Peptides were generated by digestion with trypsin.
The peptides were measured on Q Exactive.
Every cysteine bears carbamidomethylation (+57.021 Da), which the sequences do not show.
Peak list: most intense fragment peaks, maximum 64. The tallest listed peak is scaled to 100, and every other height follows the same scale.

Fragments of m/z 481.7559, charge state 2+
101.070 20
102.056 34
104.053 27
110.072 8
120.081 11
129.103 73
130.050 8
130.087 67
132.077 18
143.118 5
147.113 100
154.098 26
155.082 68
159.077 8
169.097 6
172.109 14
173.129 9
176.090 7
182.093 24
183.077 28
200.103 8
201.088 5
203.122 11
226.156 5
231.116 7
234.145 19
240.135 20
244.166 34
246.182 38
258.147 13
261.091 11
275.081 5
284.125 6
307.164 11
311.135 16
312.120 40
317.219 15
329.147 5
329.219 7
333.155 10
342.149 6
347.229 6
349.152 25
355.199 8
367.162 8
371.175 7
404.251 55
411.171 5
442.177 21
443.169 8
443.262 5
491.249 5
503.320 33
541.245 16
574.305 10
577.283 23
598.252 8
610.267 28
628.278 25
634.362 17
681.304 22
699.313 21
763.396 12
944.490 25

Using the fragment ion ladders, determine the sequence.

Precursor: m/z 481.7559; charge: 2+; neutral mass: 961.497 Da.

y series | from C-terminus | start H2O + H+ (19.018):
y1 147.113: +128.095 = K
y2 246.182: +99.069 = V
y3 317.219: +71.037 = A
y4 404.251: +87.032 = S
y5 503.320: +99.069 = V
y6 634.362: +131.042 = M
y7 763.396: +129.034 = E
From the end of the y ladder to the whole peptide (MH+): 199.11 = a gap that could be A + Q

b series, N-terminal residue first, counted from a proton (1.007):
b2 200.103: +199.096 = a gap that could be A + Q
b3 329.147: +129.044 = E

From these steps alone: <199.096>EMVSAVK.

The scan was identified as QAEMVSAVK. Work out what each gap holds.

199.096 Da is QA, whose residues add up to 199.096.
Whole peptide: calculated 961.490 Da, measured 961.497.

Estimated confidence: 99%
Ions assigned:
y1	147.113
y2	246.182
y3	317.219
y4	404.251
y5	503.320
y6	634.362
y7	763.396
b2	200.103
b3	329.147
y1-H2O	129.103
y1-NH3	130.087
b2-H2O	182.093
b2-NH3	183.077
b3-H2O	311.135
b3-NH3	312.120
b4-H2O	442.177
b5-H2O	541.245
b6-H2O	628.278
b7-H2O	699.313
a1	101.070
a2	172.109
int(SA)	159.077
int(AE)	201.088
int(MV-CO)	203.122
int(MV)	231.116
int(VSA-H2O)	240.135
int(VSA)	258.147
int(EM)	261.091
imm E	102.056
imm M	104.053